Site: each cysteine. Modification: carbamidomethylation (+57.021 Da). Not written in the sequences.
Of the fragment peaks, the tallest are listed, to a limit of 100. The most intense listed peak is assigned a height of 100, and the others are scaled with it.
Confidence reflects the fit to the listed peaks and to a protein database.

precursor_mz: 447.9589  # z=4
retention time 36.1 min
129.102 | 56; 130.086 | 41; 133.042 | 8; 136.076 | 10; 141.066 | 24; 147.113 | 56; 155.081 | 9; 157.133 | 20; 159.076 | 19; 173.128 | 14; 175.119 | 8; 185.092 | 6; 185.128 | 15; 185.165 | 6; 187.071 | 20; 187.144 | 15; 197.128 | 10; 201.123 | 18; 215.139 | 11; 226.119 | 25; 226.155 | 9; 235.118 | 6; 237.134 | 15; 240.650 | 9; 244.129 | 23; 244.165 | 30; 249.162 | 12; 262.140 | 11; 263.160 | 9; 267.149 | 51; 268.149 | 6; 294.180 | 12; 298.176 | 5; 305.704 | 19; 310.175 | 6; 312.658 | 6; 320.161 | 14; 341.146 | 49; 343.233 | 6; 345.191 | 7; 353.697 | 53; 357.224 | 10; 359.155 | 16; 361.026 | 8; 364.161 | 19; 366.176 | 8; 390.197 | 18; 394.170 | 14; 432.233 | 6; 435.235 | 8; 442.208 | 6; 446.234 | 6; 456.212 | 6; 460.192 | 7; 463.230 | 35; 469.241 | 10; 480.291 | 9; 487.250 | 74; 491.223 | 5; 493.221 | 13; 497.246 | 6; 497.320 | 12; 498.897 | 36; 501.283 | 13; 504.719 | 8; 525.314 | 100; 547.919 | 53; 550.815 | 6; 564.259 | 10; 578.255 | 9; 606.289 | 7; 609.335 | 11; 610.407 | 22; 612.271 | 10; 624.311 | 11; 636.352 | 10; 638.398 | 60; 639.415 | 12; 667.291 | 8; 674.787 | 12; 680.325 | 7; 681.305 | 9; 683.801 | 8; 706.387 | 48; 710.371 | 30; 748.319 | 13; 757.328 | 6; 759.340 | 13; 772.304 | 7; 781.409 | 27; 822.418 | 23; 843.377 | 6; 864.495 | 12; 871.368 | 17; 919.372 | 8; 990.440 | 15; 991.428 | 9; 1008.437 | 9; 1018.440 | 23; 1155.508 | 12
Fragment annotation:
- 129.102: y(1)-H2O
- 130.086: y(1)-NH3
- 133.042: imm. C(cam)
- 147.113: y(1)
- 226.119: int(PGA)
- 244.129: y(5)++
- 262.140: y(2)
- 267.149: a(2)
- 312.658: y(6)++
- 341.146: int(PGAD)
- 390.197: y(4)
- 432.233: int(FQR)
- 442.208: y(8)++
- 456.212: y(12)+++
- 469.241: y(5)-H2O
- 487.250: y(5)
- 497.246: int(QRPD)
- 498.897: y(13)+++
- 547.919: y(14)+++
- 624.311: y(6)
Top hit: FFQRPDDCVHPGADK
Certainty: 99%
Other candidates: none in contention
PTMs: only the fixed ones
Chemical formula: C78H113N23O24S
Intensity explained: 32%
Backbone bonds with an ion: 9 of 14
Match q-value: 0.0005
From protein: PPi-type phosphoenolpyruvate carboxykinase lobe 2 domain-containing protein (GL50803_00101278, A8BEQ2)
Protein positions: 859-873
Order not fixed by the main ion series: R4-D7, C8-V9, G12-A13
Probably co-isolated: SLRPALPEHVPK, charge 3, m/z 448.60; its peaks: b(2) 201.123, y(2) 244.165, y(3) 343.233, b(3) 357.224, y(4) 480.291, b(5) 525.314, y(5) 609.335, b(6) 638.398, y(6) 706.387, b(8) 864.495

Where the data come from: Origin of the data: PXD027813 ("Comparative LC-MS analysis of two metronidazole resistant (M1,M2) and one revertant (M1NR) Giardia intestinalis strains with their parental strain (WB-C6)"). Derived from Giardia lamblia ATCC 50803. Recorded for this sample: material: trophozoite cells; medium: TYI-S-33; strain: WB-C6; genotype: parental, metronidazole sensitive. The proteins were cleaved with trypsin. Data were collected with HCD fragmentation on Q Exactive Plus.